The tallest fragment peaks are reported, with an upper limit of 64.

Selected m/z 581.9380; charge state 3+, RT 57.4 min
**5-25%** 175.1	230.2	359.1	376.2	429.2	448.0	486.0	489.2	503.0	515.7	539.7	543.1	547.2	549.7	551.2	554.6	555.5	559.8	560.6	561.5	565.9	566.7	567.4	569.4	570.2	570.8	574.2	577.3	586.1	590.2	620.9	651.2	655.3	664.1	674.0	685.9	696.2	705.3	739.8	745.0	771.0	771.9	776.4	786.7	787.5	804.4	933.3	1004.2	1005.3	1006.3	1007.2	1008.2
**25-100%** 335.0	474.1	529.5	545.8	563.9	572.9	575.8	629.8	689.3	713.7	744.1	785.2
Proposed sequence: [TMT6plex]-ELAGHTGYLSC[Trioxidation]C[Carbamidomethyl]R [0.90]
Elemental formula: C68[13C]4H115N20[15N]O25S2
Monoisotopic mass: 1742.7919 Da
Matched intensity: 43%
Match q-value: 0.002
Protein match: Guanine nucleotide-binding protein G(I)/G(S)/G(T) subunit beta-1 (Gnb1, P62874)
Location: 138-150
Species: Mus musculus
Neutral mass: 1742.792 Da
Stretches of unproven order: L2-A3, G4-H5, T6-G7
Explained peaks:
175.1  y1
335.0  y2
359.1  b1
448.0  b7(2+)
486.0  y3
529.5  b8(2+)
543.1  b3
572.9  y9(2+) or y4
575.8  precursor-H2O(3+)
577.3  b9-H2O(2+)
586.1  b9(2+)
620.9  b10-H2O(2+)
629.8  b10(2+)
685.9  y5
705.3  b11(2+)
776.4  b12-H2O(2+)
785.2  b12(2+)
1007.2  y8

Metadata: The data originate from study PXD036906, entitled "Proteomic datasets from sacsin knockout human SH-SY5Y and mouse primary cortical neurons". Species sampled: Mus musculus. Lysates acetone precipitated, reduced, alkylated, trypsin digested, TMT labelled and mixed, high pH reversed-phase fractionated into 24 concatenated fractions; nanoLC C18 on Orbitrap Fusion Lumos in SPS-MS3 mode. Protease: trypsin. The peptide ions were fragmented by CID. Fragment masses are of low resolution, good to about 0.5 m/z.